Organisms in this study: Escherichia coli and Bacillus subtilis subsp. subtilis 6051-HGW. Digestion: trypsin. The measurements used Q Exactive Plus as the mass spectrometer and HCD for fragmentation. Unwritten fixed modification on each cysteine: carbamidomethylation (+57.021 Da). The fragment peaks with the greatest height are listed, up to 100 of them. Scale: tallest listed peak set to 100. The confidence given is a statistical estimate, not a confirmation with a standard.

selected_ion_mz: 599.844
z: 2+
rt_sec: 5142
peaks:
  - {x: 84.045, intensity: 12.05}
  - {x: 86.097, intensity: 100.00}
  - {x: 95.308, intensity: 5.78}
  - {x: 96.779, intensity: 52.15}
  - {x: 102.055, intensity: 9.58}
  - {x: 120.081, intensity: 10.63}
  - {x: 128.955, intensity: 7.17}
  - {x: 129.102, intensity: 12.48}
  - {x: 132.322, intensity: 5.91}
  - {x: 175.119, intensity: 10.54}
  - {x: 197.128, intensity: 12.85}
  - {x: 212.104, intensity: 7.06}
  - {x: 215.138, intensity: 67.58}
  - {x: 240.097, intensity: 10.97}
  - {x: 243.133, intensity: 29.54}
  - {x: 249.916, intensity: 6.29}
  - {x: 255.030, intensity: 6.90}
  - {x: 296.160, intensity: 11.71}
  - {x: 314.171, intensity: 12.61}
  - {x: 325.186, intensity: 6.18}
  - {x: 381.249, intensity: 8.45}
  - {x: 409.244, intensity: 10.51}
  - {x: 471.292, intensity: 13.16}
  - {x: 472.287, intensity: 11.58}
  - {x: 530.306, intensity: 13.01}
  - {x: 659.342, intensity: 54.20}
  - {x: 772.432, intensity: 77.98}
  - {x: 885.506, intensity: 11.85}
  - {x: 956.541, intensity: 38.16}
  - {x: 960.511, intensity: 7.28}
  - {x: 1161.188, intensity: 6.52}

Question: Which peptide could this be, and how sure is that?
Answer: EIALLENLQR
Probability correct: 99%

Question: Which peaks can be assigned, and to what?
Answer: 84.05 = immonium E-H2O | 86.10 = immonium L/I | 102.06 = a1 | 175.12 = y1 | 215.14 = a2 | 243.13 = b2 | 296.16 = b3-H2O | 314.17 = b3 | 409.24 = b4-H2O | 530.31 = y4 | 659.34 = y5 | 772.43 = y6 | 885.51 = y7 | 956.54 = y8

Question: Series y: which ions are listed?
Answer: y1, y4, y5, y6, y7 and y8.